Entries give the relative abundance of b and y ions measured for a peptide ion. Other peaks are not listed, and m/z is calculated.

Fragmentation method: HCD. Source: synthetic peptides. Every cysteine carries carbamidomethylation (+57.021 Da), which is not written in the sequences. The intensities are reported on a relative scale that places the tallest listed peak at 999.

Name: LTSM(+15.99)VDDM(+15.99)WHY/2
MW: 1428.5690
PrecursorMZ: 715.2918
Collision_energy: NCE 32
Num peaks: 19
182.0812 60 y1
215.1390 400 b2
302.1711 70 b3
319.1401 999 y2
449.2065 120 b4
491.1922 50 y7(2+)
505.2194 290 y3
548.2748 30 b5
564.7099 80 y8(2+)
608.2259 70 y9(2+)
652.2548 220 y4
658.7498 30 y10(2+)
767.2817 330 y5
882.3087 979 y6
925.3641 20 b8
981.3771 959 y7
1128.4125 140 y8
1215.4446 280 y9
1316.4922 60 y10

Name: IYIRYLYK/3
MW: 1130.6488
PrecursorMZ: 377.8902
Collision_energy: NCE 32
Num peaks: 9
147.1128 669 y1
277.1547 180 b2
310.1761 330 y2
428.2580 240 y6(2+)
509.7896 260 y7(2+)
546.3398 390 b4
709.4032 999 b5
742.4246 280 y5
855.5087 120 y6

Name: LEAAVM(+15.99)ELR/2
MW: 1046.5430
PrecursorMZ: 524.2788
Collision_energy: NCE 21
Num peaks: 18
175.1190 50 y1
243.1339 729 b2
288.2030 40 y2
314.1711 220 b3
332.1783 30 y5(2+)
385.2082 120 b4
403.2155 210 y7(2+)
417.2456 40 y3
467.7368 70 y8(2+)
484.2766 60 b5
564.2810 210 y4
631.3120 20 b6
663.3494 260 y5
734.3865 250 y6
760.3546 20 b7
805.4236 999 y7
873.4387 20 b8
934.4662 90 y8

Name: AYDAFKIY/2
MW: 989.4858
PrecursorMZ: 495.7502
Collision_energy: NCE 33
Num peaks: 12
182.0812 969 y1
235.1077 739 b2
295.1652 230 y2
350.1347 999 b3
421.1718 170 b4
423.2602 669 y3
568.2402 90 b5
570.3286 350 y4
641.3657 350 y5
756.3926 849 y6
809.4192 210 b7
919.4560 50 y7

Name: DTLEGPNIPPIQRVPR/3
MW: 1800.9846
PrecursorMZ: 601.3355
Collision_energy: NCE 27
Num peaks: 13
175.1190 20 y1
217.0819 100 b2
330.1660 50 b3
433.2720 10 y7(2+)
459.2086 50 b4
481.7983 310 y8(2+)
516.2300 20 b5
538.3404 40 y9(2+)
643.8882 430 y11(2+)
655.3998 20 y5
672.3989 999 y12(2+)
736.9202 500 y13(2+)
793.4623 150 y14(2+)

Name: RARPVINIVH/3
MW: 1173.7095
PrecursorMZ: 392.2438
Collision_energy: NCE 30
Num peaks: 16
156.0768 999 y1
192.6269 30 b3(2+)
255.1452 70 y2
290.6875 10 b5(2+)
347.2296 30 b6(2+)
368.2292 10 y3
384.2466 10 b3
396.2423 30 y7(2+)
404.2510 899 b7(2+)
460.7931 619 b8(2+)
482.2722 20 y4
510.3273 360 b9(2+)
595.3562 10 y5
791.4774 10 y7
807.4948 40 b7
920.5789 30 b8

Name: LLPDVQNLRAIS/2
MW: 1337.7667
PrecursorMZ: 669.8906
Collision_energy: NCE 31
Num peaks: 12
219.1339 10 y2
227.1754 130 b2
446.2722 60 y4
556.8066 999 y10(2+)
559.3562 40 y5
560.8273 10 b10(2+)
613.3486 40 y11(2+)
673.3992 110 y6
801.4577 140 y7
900.5261 110 y8
1015.5531 90 y9
1112.6058 310 y10